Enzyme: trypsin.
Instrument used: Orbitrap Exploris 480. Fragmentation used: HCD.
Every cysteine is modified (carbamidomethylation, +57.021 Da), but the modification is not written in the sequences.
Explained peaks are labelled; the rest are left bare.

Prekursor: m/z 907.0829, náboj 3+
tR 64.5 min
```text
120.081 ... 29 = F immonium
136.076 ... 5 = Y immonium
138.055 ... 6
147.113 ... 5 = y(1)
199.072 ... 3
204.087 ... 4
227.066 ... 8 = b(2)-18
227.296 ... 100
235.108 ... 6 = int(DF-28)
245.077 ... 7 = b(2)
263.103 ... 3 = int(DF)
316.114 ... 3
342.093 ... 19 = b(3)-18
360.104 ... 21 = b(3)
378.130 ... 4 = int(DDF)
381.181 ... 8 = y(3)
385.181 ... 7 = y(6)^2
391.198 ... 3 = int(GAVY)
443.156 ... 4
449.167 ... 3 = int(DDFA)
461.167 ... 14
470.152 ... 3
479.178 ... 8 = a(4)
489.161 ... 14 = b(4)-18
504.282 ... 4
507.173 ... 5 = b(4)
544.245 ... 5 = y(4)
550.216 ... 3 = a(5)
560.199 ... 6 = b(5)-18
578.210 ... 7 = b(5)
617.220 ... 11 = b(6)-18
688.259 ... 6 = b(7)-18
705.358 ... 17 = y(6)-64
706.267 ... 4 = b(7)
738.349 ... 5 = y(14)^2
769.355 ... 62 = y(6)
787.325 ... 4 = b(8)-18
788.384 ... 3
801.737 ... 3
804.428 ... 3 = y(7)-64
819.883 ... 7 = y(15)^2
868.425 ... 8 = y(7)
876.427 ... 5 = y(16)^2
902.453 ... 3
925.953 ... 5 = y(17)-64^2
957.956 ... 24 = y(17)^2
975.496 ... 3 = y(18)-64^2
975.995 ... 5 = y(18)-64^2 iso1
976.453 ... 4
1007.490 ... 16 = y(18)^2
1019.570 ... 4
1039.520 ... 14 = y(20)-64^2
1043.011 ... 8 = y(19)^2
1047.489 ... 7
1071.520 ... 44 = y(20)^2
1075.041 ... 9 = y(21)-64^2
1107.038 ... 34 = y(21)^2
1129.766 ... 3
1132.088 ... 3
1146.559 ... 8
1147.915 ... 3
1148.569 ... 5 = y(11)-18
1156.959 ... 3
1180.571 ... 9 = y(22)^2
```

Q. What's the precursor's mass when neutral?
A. Applying (m/z − 1.00728) × 3 yields 2718.227 Da.

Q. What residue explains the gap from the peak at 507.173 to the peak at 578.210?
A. With a residue mass of 71.037, alanine (A) matches the gap of 71.037.

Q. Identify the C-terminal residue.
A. K, lysine.

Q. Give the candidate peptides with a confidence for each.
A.
* EDDFAGAVYIYHGDAGGIVPQYSM[Oxidation]K (prob. 99%)

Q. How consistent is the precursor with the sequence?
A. Since the calculated m/z is 907.0830, the error works out to -0.1 ppm.

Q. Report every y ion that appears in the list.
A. y1, y3, y4, y6, y7, y14, y15, y16, y17, y18, y19, y20, y21 and y22.

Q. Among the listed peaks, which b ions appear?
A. b2, b3, b4, b5 and b7.

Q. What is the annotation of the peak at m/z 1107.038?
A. Assignment for m/z 1107.038: y(21)^2, i.e. the last 21 residues (AGAVYIYHGDAGGIVPQYSMK), charge 2+.